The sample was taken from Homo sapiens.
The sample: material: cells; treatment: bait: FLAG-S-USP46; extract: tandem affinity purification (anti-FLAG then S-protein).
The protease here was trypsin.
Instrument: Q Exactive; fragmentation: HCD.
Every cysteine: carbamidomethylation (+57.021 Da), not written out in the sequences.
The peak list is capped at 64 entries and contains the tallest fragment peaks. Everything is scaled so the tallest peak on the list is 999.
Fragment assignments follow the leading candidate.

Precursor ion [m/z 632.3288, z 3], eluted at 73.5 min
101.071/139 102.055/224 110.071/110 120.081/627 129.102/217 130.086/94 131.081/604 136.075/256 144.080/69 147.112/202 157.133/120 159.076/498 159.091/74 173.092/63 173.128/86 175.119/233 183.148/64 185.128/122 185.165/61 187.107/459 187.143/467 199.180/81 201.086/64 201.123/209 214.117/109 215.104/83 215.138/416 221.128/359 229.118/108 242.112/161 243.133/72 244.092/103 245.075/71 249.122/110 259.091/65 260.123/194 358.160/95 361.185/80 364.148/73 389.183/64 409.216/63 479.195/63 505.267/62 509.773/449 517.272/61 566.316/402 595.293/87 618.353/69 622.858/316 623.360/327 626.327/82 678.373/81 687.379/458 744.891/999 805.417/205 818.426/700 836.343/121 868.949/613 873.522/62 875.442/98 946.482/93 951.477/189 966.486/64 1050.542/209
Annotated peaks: 102.055 [immonium E]; 120.081 [immonium F]; 131.081 [a2]; 159.076 [b2]; 173.092 [internal AT]; 175.119 [y1]; 215.138 [internal EL-CO]; 221.128 [internal TF-CO]; 242.112 [b3-H2O]; 243.133 [internal EL]; 245.075 [internal DE]; 249.122 [internal TF]; 260.123 [b3]; 358.160 [internal DEL]; 364.148 [internal TFD]; 389.183 [b4-H2O]; 409.216 [y3]; 509.773 [y9++]; 566.316 [y10++]; 622.858 [y11++]; 623.360 [y11++ M+1]; 626.327 [precursor-H2O+++]; 678.373 [y12-H2O++]; 687.379 [y12++]; 744.891 [y13++]; 805.417 [y7]; 818.426 [y14++]; 868.949 [y15++]
Match: SATFDELIGRPIGEFSR, probability 0.99
Modifications: none; Monoisotopic mass: 1893.9585 Da; Precursor error: +3.2 ppm; Bond coverage: 10 of 16; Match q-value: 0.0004; Precursor neutral mass: 1893.965 Da; Peptide ends: one end was not made by the enzyme